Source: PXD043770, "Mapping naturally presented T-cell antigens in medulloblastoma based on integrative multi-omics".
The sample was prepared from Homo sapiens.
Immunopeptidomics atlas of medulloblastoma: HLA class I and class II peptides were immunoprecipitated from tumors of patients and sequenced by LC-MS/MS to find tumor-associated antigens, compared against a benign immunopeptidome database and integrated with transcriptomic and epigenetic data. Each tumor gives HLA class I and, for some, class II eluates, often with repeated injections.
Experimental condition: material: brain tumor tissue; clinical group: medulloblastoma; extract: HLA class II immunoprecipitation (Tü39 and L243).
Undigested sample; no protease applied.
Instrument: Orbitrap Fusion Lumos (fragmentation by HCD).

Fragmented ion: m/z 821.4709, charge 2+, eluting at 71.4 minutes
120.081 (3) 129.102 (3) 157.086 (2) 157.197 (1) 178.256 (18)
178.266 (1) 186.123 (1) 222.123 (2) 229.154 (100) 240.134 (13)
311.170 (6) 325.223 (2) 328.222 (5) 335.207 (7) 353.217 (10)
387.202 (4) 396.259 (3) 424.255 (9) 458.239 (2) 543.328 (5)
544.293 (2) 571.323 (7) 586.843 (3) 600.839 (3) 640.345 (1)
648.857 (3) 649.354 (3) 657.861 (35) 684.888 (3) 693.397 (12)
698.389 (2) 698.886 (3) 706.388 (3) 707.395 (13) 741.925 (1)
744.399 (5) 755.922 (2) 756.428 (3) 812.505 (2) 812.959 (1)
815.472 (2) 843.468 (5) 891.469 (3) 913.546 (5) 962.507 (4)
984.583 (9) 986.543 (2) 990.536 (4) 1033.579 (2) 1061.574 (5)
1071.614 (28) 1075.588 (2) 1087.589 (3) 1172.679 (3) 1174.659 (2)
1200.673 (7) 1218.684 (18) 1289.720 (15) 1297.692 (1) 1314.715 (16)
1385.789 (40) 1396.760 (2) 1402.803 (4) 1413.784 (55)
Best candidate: (-17.03)-QKIAFSATRTINVPL
Chance of being right: 0.99
Competing matches: none
Mods: cyclisation to pyroglutamate on the N-terminus
Theoretical neutral mass: 1640.9250 Da
Matched intensity: 86%
Cleavages seen: 13 of 14
Protein's organism: Homo sapiens
Observed mass: 1640.927 Da
Assignments: 229.154 -> y2, 1413.784 -> b13, 1385.789 -> y13-NH3, 657.861 -> b12++, 1071.614 -> y10, 1218.684 -> y11, 1314.715 -> b12, 1289.720 -> y12, 240.134 -> b2, 707.395 -> b13++, 693.397 -> y13-NH3++, 353.217 -> b3, 424.255 -> b4, 984.583 -> y9, 1200.673 -> b11, 571.323 -> b5, 335.207 -> b3-H2O, 311.170 -> internal NVP, 913.546 -> y8, 543.328 -> a5, 328.222 -> y3, 1402.803 -> y13, 649.354 -> b12-NH3++, 120.081 -> F immonium, 756.428 -> b14++ isotope, 396.259 -> a4, 1172.679 -> a11, 1087.589 -> b10, 600.839 -> b11++, 698.886 -> b13-NH3++, 648.857 -> b12-H2O++, 1396.760 -> b13-NH3, 986.543 -> b9, 755.922 -> b14++, 698.389 -> b13-H2O++, 812.505 -> y7, 544.293 -> b10++, 222.123 -> b2-H2O, 325.223 -> a3, 640.345 -> b6-H2O, 812.959 -> precursor-NH3++, 1297.692 -> b12-NH3